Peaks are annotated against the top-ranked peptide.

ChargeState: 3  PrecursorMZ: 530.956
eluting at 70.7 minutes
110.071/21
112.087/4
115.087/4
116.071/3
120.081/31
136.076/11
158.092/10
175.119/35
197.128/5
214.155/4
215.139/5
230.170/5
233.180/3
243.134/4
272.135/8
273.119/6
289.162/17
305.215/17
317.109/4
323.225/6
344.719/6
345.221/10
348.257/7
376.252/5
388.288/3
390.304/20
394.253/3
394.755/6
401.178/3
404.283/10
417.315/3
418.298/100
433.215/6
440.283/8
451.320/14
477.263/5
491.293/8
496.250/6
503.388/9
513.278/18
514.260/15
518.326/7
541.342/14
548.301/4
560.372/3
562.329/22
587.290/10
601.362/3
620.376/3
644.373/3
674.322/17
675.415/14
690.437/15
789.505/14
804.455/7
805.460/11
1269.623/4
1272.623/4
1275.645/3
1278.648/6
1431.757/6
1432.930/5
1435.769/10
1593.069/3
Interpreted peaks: y1 +R (175.119) | y5 (433.215) | y7 +GP (587.290) | y8 +S (674.322) | b1 +(tmtpro)-W (491.293) | b2 +A (562.329) | b3 +I (675.415) | b4 +E (804.455) | y1-NH3 (158.092) | imm(R-NH3) (112.087) | cleaved tag (305.215)
Top candidate: (tmtpro)-WAIELSGPGGGSR, 99%
Modifications: a TMTpro tag on the N-terminus | Elemental formula: C64[13C]7H112N18[15N]2O21 | Bonds covered: 8 of 12 | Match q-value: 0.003 | Residues the ladder does not order: G7-P8, G9-S12

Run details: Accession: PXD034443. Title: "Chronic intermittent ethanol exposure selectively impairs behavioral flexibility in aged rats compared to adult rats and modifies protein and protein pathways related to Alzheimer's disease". Source species: Rattus norvegicus. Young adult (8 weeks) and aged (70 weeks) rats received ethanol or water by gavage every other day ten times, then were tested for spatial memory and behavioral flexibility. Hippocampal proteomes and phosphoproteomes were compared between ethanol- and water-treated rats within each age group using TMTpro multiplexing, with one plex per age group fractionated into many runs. Experimental condition: material: hippocampus; time: aged (70 weeks old at start); tmt mix: ethanol gavage and water gavage rats; fraction: 10. Protease for the digest: trypsin. Tandem mass spectra were obtained on Q Exactive HF.